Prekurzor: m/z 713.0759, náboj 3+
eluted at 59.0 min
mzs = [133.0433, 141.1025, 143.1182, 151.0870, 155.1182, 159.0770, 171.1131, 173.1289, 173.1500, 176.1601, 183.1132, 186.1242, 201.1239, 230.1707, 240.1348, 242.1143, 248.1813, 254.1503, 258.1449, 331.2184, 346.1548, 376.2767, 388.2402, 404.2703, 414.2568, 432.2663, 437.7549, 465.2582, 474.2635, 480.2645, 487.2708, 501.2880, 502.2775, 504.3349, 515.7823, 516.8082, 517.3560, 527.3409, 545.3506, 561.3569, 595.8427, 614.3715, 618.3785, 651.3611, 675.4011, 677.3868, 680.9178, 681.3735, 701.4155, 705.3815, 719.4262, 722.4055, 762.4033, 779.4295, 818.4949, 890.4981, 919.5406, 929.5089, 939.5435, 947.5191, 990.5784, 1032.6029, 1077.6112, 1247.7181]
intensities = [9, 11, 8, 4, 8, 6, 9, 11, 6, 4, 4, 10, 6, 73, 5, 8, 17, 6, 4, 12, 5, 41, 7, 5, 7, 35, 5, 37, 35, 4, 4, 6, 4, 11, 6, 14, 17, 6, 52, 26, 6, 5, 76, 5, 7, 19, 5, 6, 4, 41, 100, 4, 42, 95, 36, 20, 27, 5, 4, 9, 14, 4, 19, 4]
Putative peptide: TTIC[+57.0215]GK[+229.1629]GLSATVTGGQK[+229.1629] (prob. 99%)
Modified residues: carbamidomethylation on C4, a TMT 6/10/11-plex tag on K6 and a TMT 6/10/11-plex tag on K17 | Calculated monoisotopic mass: 2136.1978 Da | Mass error: +3.8 ppm | Backbone bonds with an ion: 11 of 16 | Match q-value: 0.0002 | Organism: Mus musculus | Stretches of unproven order: T1-K6
Explained peaks: y(1) +K[+229.1629] at 376.2767 | y(2) +Q at 504.3349 | y(3) +G at 561.3569 | y(4) +G at 618.3785 | y(5) +T at 719.4262 | y(6) +V at 818.4949 | y(7) +T at 919.5406 | y(8) +A at 990.5784 | y(9) +S at 1077.6112 | y(11) +GL at 1247.7181 | b(6) at 890.4981 | b(7) +G at 947.5191 | b(7)++ at 474.2635 | y(5)-H2O at 701.4155 | b(7)-H2O at 929.5089 | b(7)-H2O++ at 465.2582 | b(11)-H2O++ at 651.3611 | internal-GL-CO at 143.1182 | internal-SA at 159.0770 | internal-GL at 171.1131 | internal-LS-CO at 173.1289 | internal-LS-H2O at 183.1132 | internal-LS at 201.1239 | internal-GLS-H2O at 240.1348 | internal-GLS at 258.1449 | imm(C(cam)) at 133.0433 | tag ion at 230.1707

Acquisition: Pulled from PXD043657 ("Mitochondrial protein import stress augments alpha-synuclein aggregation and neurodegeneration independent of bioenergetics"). The sample under study is from Mus musculus. Sample conditions: material: spinal cord, Triton X-100 insoluble fraction; extract: 0.5% Triton X-100 insoluble fraction. Cleaved with trypsin. The peptides were measured on Orbitrap Fusion Lumos.